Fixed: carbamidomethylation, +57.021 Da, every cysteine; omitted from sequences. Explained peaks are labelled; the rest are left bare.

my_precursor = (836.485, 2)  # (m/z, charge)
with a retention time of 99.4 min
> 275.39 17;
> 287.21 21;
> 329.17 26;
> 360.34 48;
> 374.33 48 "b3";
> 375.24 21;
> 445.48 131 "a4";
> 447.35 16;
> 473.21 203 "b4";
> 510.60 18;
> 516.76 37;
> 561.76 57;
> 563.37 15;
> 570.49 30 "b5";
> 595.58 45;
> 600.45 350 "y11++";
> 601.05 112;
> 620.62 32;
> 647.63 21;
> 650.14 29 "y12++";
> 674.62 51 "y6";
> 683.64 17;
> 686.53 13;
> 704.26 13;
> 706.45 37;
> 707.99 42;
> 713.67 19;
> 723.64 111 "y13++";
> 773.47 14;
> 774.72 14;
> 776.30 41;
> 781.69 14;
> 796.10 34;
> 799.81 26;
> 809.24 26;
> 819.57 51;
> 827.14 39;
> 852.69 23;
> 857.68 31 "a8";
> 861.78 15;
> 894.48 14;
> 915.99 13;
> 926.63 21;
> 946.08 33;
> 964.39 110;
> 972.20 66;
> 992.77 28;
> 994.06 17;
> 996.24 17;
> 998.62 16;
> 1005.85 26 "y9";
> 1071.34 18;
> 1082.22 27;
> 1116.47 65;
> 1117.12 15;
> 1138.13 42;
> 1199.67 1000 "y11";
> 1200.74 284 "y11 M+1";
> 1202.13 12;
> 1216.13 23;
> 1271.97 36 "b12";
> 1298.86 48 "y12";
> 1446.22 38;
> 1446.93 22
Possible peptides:
1. ILFVPPSMLASDLLR, probability 99%
Modifications: none
Theoretical neutral mass: 1670.9429 Da
Share of listed intensity explained: 61%
Bonds covered: 7 of 14
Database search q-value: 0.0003
Precursor neutral mass: 1670.955 Da
Order not fixed by the main ion series: S7-L9, A10-D12, L13-R15

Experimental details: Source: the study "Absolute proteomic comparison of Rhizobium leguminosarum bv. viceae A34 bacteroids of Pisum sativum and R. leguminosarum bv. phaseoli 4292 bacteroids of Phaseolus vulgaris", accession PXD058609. Sample conditions: material: root nodule bacteroids. Digestion protease: trypsin. The peptide ions were fragmented by CID; the mass spectrometer was LTQ Orbitrap. MS2 resolution: low (0.5 m/z tolerance).